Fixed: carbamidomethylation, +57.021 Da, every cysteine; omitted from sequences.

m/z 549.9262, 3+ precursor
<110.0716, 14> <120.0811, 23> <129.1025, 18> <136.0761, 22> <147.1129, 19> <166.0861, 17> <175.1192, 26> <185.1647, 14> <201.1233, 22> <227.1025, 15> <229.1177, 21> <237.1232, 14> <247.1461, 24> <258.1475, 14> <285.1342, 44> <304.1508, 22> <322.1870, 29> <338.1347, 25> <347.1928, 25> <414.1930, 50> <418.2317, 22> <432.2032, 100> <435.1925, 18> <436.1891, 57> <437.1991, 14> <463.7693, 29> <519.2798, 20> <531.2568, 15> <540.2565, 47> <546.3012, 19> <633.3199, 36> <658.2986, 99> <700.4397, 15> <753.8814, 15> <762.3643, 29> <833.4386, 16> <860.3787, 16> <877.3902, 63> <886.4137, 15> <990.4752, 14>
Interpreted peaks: 147.1129 is y1, 347.1928 is y3, 418.2317 is y4, 519.2798 is y5, 633.3199 is y6, 762.3643 is y7, 877.3902 is y8, 990.4752 is y9, 285.1342 is b2, 432.2032 is b3, 658.2986 is b5, 886.4137 is b7, 129.1025 is y1-H2O, 258.1475 is y2-H2O, 414.1930 is b3-H2O, 201.1233 is internal-LD-CO, 227.1025 is internal-PE, 229.1177 is internal-LD, 110.0716 is Imm-H, 120.0811 is Imm-F
Leading candidate: HFFPELDENTAAEK (0.99)
Mods: none | Precursor mass error: -0.5 ppm | Cleavages seen: 10 of 13 | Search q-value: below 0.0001 | Order not fixed by the main ion series: H1-F2, P4-E5, A12-E13

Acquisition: Origin (species): Moorella thermoacetica ATCC 39073. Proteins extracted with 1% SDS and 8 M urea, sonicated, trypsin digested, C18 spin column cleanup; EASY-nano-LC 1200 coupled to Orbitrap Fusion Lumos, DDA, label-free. Conditions of this sample: strain: ATCC 39073. Peptides were generated by digestion with trypsin. MS/MS on Orbitrap Fusion Lumos, fragmentation by HCD.